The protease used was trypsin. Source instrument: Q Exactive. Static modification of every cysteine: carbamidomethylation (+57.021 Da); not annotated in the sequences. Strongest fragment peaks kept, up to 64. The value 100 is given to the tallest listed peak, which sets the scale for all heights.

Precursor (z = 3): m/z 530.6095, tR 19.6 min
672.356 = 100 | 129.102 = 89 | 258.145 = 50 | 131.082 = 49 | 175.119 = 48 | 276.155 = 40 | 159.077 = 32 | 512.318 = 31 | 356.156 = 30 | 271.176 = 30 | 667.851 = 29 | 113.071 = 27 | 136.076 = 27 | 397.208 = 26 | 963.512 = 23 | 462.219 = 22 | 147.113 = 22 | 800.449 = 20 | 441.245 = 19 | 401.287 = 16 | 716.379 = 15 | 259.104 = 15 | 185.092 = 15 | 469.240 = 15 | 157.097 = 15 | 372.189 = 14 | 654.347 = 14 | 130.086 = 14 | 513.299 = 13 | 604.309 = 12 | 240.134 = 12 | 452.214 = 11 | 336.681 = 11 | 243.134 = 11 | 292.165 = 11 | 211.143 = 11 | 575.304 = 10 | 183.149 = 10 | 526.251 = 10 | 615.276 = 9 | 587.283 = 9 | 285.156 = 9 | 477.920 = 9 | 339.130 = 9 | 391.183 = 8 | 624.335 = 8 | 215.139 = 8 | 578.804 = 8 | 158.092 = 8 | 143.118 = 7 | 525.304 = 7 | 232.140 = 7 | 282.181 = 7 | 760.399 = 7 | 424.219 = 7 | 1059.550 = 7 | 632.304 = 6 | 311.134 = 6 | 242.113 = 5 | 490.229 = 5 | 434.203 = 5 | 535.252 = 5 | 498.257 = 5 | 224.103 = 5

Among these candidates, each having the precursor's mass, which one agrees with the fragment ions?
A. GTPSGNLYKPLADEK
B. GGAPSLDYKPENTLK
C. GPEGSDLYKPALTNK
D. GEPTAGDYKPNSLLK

A
Count the b and y ions that match: 13 for A, 2 for B, 2 for C and 1 for D.

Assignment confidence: 99%
Fragment matches: y1 147.113, y2 276.155, y3 391.183, y4 462.219, y5 575.304, y6 672.356, y6²⁺ 336.681, y7 800.449, y8 963.512, y11²⁺ 624.335, y12²⁺ 667.851, y13²⁺ 716.379, y13³⁺ 477.920, b2 159.077, y1-H2O 129.102, y1-NH3 130.086, y2-H2O 258.145, y6-H2O 654.347, a2 131.082, internal PS-CO 157.097, internal PL-CO 183.149, internal PS 185.092, internal PL 211.143, internal PSG-H2O 224.103, internal PSG 242.113, internal SGN 259.104, internal PLA 282.181, internal GNL 285.156, internal YK 292.165, internal PSGN 356.156, internal SGNL 372.189, internal PLAD 397.208, internal PSGNL 469.240, internal PLADE 526.251, internal PSGNLY 632.304, Y immonium 136.076